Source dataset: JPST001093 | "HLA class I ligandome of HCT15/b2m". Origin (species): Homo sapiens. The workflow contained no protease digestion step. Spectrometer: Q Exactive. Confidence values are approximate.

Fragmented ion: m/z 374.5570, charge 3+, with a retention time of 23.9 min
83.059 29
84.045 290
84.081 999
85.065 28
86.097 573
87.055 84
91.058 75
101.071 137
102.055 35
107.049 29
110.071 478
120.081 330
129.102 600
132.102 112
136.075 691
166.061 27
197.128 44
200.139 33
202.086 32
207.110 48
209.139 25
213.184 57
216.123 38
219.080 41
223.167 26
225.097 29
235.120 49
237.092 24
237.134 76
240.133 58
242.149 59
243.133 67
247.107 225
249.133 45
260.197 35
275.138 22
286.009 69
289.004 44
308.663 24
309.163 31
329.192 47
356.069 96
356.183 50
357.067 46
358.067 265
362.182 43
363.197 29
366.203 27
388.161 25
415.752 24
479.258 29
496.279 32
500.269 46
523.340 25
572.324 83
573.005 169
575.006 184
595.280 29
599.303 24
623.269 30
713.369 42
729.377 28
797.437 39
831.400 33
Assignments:
132.102  y1 +L
260.197  y2 +K
415.752  y7(2+)
363.197  b3 +KYA
500.269  y4-H2O
275.138  b2-NH3
84.045  imm(E-H2O)
84.081  imm(K-NH3)
86.097  imm(L/I)
102.055  imm(E)
136.075  imm(Y)
Candidates, best first:
  KYAKLEEKL (prob. 0.95)
PTMs: none | Formula: C52H88N12O15 | Monoisotopic mass: 1120.6492 Da | Precursor mass error: -0.0 ppm | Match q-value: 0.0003 | Source protein: Golgin subfamily B member 1 (GOLGB1, Q14789) | Taxon: Homo sapiens | Observed mass: 1120.649 Da | Order not fixed by the main ion series: K1-Y2, K4-E7